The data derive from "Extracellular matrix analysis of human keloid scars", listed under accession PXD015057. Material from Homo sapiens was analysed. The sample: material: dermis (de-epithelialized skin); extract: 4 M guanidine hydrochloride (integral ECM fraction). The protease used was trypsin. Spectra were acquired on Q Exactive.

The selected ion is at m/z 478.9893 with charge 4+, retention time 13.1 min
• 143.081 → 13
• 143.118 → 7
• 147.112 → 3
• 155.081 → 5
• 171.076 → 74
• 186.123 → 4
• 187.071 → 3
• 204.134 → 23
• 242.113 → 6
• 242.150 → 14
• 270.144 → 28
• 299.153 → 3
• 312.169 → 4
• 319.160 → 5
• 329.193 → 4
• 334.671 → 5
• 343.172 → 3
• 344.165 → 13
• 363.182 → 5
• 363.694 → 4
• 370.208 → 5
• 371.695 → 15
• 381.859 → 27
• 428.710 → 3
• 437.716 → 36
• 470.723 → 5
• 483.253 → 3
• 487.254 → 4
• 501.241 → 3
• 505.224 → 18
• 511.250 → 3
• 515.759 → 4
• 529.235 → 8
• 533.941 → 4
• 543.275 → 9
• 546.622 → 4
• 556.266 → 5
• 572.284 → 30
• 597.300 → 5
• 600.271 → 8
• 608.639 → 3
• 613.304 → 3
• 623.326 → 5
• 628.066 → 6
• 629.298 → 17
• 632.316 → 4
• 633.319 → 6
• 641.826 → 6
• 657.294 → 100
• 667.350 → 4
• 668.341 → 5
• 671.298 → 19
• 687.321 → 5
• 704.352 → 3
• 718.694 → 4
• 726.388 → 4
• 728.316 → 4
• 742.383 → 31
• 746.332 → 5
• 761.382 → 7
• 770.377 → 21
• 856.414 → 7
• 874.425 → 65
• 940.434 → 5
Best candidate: GERGEAGIP[Oxidation]GVP[Oxidation]GAKGEDGK
Posterior probability: 90%
Modifications: oxidation on P9 and oxidation on P12; Monoisotopic mass: 1911.9286 Da; Error: -0.3 ppm; Intensity explained: 79%; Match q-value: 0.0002; Protein match: Collagen alpha-1(III) chain (COL3A1, P02461); Location: 447-466; Stretches of unproven order: G1-E2, G4-E5, G16-E17
Peak identities:
y1: 147.112
y2: 204.134
y3: 319.160
y5: 505.224
y6: 633.319
y7: 704.352
y8: 761.382
y9: 874.425
y9^2: 437.716
y10^2: 487.254
y11^2: 515.759
y12^2: 572.284
y12^3: 381.859
b2: 187.071
b3: 343.172
b5: 529.235
b6: 600.271
b7: 657.294
b8: 770.377
b10^2: 470.723
y2-H2O: 186.123
y7-NH3^2: 344.165
y9-H2O: 856.414
y9-H2O^2: 428.710
a5: 501.241
a7: 629.298
a8: 742.383
int(P[Oxidation]G-CO): 143.081
int(P[Oxidation]G): 171.076
int(P[Oxidation]GA): 242.113
int(AGI): 242.150
int(P[Oxidation]GV): 270.144
int(P[Oxidation]GAK): 370.208
int(P[Oxidation]GVP[Oxidation]GA): 511.250